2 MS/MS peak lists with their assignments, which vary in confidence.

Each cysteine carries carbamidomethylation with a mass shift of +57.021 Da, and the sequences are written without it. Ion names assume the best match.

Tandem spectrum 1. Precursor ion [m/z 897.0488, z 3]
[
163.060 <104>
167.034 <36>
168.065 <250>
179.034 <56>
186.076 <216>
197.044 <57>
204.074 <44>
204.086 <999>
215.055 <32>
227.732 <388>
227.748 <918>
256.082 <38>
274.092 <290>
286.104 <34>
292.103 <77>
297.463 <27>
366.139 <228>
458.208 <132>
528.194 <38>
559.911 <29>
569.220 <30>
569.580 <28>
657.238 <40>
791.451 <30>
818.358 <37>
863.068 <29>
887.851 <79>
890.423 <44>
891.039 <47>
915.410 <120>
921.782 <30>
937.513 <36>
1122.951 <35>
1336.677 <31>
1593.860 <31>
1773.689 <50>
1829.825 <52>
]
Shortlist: unidentified

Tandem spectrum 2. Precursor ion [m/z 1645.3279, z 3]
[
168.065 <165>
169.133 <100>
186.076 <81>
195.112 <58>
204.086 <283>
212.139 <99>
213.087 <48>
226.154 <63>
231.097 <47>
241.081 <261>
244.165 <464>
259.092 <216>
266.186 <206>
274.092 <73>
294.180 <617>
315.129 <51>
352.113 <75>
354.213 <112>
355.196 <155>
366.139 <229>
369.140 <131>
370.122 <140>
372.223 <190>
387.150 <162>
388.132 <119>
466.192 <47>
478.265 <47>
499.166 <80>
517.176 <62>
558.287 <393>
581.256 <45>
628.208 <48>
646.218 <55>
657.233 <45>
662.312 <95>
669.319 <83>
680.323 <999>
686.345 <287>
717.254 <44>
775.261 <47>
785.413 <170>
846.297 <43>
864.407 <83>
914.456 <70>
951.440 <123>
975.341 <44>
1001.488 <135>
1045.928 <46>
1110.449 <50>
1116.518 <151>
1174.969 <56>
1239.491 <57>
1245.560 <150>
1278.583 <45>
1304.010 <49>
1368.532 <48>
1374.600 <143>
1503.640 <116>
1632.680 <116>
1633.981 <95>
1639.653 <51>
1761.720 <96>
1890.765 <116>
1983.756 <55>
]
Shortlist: no peptide assigned

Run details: Protein cleavage by trypsin. Fragmentation = HCD.